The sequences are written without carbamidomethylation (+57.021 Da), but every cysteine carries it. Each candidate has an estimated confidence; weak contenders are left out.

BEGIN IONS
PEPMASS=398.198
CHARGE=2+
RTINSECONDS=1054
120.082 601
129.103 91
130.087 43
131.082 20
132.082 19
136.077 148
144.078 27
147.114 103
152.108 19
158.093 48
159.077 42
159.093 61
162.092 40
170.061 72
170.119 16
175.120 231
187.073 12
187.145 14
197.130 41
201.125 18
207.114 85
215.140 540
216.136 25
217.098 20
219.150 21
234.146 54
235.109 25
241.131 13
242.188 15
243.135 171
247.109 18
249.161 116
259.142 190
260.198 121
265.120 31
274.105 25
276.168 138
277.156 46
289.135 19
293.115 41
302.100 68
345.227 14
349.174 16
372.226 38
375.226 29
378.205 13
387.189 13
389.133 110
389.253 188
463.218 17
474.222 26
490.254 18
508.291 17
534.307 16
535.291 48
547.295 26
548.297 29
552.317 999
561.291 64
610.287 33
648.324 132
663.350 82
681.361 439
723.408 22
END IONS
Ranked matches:
1. FSADDIK (near certain)
Modifications: none
Formula: C35H54N8O13
Calculated mass: 794.3810 Da
Bonds covered: 6 of 6
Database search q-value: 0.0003
Protein: Exported protein (KsCSTR_20780, Q1Q2W2)
Position in protein: 224-230
Species: Kuenenia stuttgartiensis
Measured neutral mass: 794.381 Da
Annotation: {"imm F": 120.082, "y1-H2O": 129.103, "y1-NH3": 130.087, "y1": 147.114, "a2": 207.114, "b2-H2O": 217.098, "b2": 235.109, "y2-H2O": 242.188, "y2": 260.198, "int. SAD": 274.105, "int. ADD": 302.100, "y3": 375.226, "int. SADD": 389.133, "y4": 490.254, "y5": 561.291, "y6": 648.324}

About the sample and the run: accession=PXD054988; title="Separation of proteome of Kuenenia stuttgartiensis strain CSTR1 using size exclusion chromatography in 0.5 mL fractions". In terms of species, the sample is from Candidatus Kuenenia stuttgartensis. Cell extract of the anammox bacterium Kuenenia stuttgartiensis strain CSTR1 was separated by size exclusion chromatography into 0.5 mL fractions. Each fraction and the crude extract were analysed by shotgun proteomics to map protein elution profiles. The protease used was trypsin. The instrument was Orbitrap Fusion, and the fragmentation method was HCD.